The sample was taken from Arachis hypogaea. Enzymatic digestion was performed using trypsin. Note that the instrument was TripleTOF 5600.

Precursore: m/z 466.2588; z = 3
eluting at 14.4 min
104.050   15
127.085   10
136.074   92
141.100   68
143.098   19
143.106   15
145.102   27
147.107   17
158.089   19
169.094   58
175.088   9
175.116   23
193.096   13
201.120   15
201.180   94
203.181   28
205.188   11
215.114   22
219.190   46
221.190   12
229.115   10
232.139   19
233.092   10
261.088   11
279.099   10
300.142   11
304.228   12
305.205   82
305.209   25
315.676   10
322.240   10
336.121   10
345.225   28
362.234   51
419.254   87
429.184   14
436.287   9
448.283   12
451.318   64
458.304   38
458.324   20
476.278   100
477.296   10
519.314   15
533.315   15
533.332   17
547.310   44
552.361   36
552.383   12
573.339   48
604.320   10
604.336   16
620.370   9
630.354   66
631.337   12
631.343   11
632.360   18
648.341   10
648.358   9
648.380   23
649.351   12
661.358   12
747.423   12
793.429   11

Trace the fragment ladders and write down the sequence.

The precursor is at m/z 466.2588, its charge is 3+, and its neutral mass is 1395.755 Da.

With water plus a proton (19.018) as the starting point, the y ladder from the C-terminus reads:
y1 175.116: +156.098 = R
y2 232.139: +57.023 = G
y3 345.225: +113.086 = L/I
y4 458.304: +113.079 = L/I
y5 573.339: +115.035 = D
y7 793.429: +220.090 = a gap consistent with G + Y
Last y -> MH+ (whole peptide): 603.33 = an open gap

Stepping through the b ions from the N-terminus, beginning from a proton (1.007):
b1 419.254: +418.247 = N with the terminal +304.21
b2 547.310: +128.056 = Q
b3 604.336: +57.026 = G
b4 661.358: +57.022 = G

b 661.358 plus y 573.339 differs from the neutral mass plus two protons by 163.07 = Y

Result: [iTRAQ8plex]-NQGGYDLLGR, 1395.741 Da (calculated). The mass differences alone cannot distinguish L from I.

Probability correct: 0.99
Peak labels:
136.074 immonium Y
175.116 y(1)
215.114 y(2)-NH3
232.139 y(2)
305.209 intact tag
336.121 int(GYD)
345.225 y(3)
419.254 b(1)
458.304 y(4)
519.314 a(2)
547.310 b(2)
573.339 y(5)
604.336 b(3)
661.358 b(4)
793.429 y(7)